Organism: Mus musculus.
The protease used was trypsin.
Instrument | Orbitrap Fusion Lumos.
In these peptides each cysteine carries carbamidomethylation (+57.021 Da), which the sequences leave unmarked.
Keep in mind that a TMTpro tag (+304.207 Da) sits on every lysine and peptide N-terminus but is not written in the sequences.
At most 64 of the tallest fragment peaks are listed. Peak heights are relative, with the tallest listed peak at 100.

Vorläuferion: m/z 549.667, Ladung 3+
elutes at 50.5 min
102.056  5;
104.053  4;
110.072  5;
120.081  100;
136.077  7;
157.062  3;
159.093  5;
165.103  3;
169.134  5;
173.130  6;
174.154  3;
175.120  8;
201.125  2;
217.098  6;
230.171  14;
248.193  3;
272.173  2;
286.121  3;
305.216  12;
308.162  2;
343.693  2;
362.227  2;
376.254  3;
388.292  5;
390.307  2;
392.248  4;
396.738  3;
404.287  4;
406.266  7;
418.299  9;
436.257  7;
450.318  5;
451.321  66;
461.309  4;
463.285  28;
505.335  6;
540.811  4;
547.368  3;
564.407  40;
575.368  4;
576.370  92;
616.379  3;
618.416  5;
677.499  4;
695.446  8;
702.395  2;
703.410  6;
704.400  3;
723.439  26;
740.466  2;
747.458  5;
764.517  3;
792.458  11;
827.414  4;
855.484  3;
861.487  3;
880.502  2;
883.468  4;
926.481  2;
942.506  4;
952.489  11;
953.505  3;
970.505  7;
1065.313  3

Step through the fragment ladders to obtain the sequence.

For the precursor at m/z 549.667 in charge state 3+, the neutral mass is 1645.979 Da.

y ladder, read from the C-terminal end, beginning with water plus a proton (19.018):
y1 451.321: +432.303 = K(+304.21)
y2 564.407: +113.086 = L/I
y3 677.499: +113.092 = L/I
y4 764.517: +87.018 = S
From the final y ion to the whole peptide (MH+): 882.47 = a stretch that the mass alone does not identify

The b ladder begins at 1.007 (a proton) and is read from the N-terminus:
b1 406.266: +405.259 = T with the terminal +304.21
b2 463.285: +57.019 = G
b3 576.370: +113.085 = L/I
b4 723.439: +147.069 = F
b5 883.468: +160.029 = C(+57.02)
b6 970.505: +87.037 = S
Step from the final b ion to the whole peptide (MH+ - H2O): 658.47 = a stretch that the mass alone does not identify

Sequence matched: TGLFCSLIK (theoretical mass 1645.972 Da). The steps do not tell L from I, so the letters chosen there are not shown by the ladders.

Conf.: almost certain, 99%
Explained peaks: 120.081 F immonium; 576.370 b3; 451.321 y1; 564.407 y2; 463.285 b2; 723.439 b4; 305.216 intact tag; 952.489 b6-H2O; 695.446 a4; 970.505 b6; 406.266 b1; 173.130 int SL-CO; 883.468 b5; 677.499 y3; 942.506 a6; 764.517 y4; 201.125 int SL